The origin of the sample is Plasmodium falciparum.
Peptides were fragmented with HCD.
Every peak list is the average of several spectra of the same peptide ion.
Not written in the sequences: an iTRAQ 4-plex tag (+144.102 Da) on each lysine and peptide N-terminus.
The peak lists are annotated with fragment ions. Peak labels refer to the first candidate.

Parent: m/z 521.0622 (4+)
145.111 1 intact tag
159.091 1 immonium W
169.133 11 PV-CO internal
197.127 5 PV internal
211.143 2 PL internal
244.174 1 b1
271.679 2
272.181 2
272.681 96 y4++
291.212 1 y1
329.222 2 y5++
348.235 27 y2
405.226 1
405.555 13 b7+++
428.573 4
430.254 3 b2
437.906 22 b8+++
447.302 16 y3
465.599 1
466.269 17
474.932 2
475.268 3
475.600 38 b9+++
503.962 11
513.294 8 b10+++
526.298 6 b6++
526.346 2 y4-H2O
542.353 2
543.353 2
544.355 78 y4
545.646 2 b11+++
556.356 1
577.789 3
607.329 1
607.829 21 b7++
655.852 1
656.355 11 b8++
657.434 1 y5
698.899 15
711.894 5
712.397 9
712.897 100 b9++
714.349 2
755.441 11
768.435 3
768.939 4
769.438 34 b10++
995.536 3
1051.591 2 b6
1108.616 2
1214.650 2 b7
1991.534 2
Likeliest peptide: VWPHKDYPLIPVGK, 99%
Modified residues: only the fixed ones; Elemental formula: C93[13C]9H157N22[15N]3O21; Calculated mass: 2080.2199 Da; Cleavages seen: 10 of 13; Order not shown by the fragments: P3-D6